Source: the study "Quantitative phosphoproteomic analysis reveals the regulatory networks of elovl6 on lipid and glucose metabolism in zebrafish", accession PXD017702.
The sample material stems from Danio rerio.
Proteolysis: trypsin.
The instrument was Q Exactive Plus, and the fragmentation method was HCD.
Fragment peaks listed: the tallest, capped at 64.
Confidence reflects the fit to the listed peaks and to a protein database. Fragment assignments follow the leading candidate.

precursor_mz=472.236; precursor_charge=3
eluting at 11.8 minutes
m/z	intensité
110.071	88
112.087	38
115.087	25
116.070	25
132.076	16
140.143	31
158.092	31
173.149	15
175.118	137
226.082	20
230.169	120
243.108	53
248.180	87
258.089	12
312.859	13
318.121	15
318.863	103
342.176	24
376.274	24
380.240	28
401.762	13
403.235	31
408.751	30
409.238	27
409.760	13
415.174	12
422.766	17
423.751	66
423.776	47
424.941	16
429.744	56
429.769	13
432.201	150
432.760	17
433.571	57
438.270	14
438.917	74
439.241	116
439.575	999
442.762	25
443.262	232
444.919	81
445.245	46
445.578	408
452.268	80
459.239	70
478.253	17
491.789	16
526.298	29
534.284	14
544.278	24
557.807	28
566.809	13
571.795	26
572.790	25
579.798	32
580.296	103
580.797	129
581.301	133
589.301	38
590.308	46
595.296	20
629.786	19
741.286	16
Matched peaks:
175.118 y1
432.201 y3
459.239 b3
408.751 b4 2+
158.092 y1-NH3
318.121 y2-NH3
415.174 y3-NH3
429.744 y5-H3PO4 2+
443.262 b5-H3PO4 2+
491.789 b6-H3PO4 2+
571.795 b7-H3PO4 2+
439.575 p-H3PO4 3+
258.089 PC[+57.0215] internal
112.087 imm R-NH3
230.169 cleaved tag
Match: [+229.1629]-GGDK[+229.1629]S[+79.9663]PC[+57.0215]R - near certain, 99%
Modified residues: a TMT 6/10/11-plex tag on the N-terminus, a TMT 6/10/11-plex tag on K4, phosphorylation on S5 and carbamidomethylation on C7
Formula: C49[13C]8H98N15[15N]2O20PS
Calculated mass: 1413.6841 Da
Protein's organism: Danio rerio